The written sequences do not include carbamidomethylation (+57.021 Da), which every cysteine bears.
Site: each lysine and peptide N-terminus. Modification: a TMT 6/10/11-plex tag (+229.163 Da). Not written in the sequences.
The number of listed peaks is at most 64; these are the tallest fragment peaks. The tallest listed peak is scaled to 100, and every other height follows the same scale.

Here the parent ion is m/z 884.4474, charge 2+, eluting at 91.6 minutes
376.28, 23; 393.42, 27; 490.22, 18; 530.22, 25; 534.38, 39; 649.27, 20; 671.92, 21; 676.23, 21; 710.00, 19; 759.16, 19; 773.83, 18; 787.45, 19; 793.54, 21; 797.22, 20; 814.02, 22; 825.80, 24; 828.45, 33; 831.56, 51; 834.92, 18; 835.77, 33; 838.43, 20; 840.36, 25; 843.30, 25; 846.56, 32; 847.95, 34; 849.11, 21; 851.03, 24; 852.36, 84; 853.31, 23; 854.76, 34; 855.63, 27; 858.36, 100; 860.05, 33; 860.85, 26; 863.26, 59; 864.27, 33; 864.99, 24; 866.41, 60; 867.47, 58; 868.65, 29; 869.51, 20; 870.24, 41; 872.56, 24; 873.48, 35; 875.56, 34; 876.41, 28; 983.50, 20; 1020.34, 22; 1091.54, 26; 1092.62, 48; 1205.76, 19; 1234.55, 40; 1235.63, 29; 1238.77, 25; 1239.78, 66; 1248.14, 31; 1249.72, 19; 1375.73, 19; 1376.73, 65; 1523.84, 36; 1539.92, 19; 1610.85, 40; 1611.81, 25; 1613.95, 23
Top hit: YHFNMGLLMGEAR (confidence 99%)
Modifications: only the fixed ones
Precursor error: +0.2 ppm
Explained intensity: 16%
Bonds covered: 7 of 12
Order taken from the database: N4-M5, M9-R13
Annotation: 393.42 (b1); 490.22 (b6(2+)); 530.22 (b2); 649.27 (a3); 676.23 (y6); 846.56 (y8); 875.56 (p-H2O(2+)); 1091.54 (y10); 1092.62 (b7); 1205.76 (b8); 1238.77 (y11); 1375.73 (y12 or b10-H2O)

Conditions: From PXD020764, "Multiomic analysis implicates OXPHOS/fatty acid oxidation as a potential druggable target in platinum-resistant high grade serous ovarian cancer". The sample analysed here came from Homo sapiens. Sample conditions: material: cells; health: high grade serous ovarian cancer; extract: acetyl-lysine peptide enrichment (acetylome); multiplexed conditions: cell line pairs (platinum-sensitive and resistant), carboplatin 8 h, 24 h or vehicle, plus bridge channel. The sample was digested using trypsin. The instrument was Orbitrap Fusion, and the fragmentation method was CID. Low-resolution MS/MS; allow 0.5 m/z on fragment masses.